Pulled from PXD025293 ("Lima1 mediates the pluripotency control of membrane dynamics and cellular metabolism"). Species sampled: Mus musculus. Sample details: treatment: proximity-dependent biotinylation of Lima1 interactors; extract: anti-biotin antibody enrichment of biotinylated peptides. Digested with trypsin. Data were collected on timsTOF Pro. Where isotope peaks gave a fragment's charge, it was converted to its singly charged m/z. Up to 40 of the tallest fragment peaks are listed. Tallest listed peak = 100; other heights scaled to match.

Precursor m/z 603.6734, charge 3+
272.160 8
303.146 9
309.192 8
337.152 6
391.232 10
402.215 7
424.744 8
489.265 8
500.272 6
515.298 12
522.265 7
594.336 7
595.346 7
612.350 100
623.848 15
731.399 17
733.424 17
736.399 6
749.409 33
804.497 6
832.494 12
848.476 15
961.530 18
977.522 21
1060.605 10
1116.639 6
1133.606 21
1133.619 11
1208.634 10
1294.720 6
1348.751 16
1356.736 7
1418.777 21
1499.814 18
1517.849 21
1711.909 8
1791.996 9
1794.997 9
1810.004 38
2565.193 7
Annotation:
- y5, 612.350
- y6, 749.409
- y10, 1133.606
- y8, 977.522
- y14, 1517.849
- y13, 1418.777
- b9, 961.530
- b7, 733.424
- y7, 848.476
- y11++, 623.848
- y4, 515.298
- b8, 832.494
- b3, 391.232
- b10, 1060.605
- y2, 303.146
- y7++, 424.744
- internal-VAT, 272.160
- y8++, 489.265
- y3, 402.215
- a8, 804.497
- b12, 1294.720
Best hit: KYVATLGVEVHPLVFH (0.99)
PTMs: none
Molecular formula: C87H133N21O21
Calculated mass: 1807.9985 Da
Bond coverage: 12 of 15
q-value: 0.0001
Taxon: Mus musculus
Termini: one end was not made by the enzyme